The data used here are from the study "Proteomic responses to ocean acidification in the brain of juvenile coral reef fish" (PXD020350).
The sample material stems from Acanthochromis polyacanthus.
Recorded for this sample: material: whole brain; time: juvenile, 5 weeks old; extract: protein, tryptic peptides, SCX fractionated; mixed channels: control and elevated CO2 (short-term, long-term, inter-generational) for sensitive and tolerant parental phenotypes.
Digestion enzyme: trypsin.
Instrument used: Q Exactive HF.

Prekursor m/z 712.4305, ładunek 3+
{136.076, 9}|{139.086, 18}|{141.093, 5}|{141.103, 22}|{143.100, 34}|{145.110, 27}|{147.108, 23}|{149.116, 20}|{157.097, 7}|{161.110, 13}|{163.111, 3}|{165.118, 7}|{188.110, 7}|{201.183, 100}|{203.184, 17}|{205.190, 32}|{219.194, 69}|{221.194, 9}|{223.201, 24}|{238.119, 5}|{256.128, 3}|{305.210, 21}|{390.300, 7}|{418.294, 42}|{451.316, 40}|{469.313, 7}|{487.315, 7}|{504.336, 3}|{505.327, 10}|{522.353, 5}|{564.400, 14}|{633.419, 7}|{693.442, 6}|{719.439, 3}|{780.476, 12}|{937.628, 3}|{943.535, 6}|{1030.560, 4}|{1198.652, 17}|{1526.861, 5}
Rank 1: [+304.2054]-LSK[+304.2054]PASYSEIK[+304.2054] (confidence 0.99)
Molecular formula: C76[13C]21H163N22[15N]3O27
Bonds covered: 9 of 10
Order taken from the database: P4-A5
Fragment ions: y1 at 451.316, y2 at 564.400, y3 at 693.442, y4 at 780.476, y5 at 943.535, y6 at 1030.560, y8 at 1198.652, b1 at 418.294, b2 at 505.327, b3 at 937.628, b3 2+ at 469.313, b2-H2O at 487.315, a1 at 390.300, internal PAS-H2O at 238.119, internal PAS at 256.128, imm(Y) at 136.076, cleaved tag at 305.210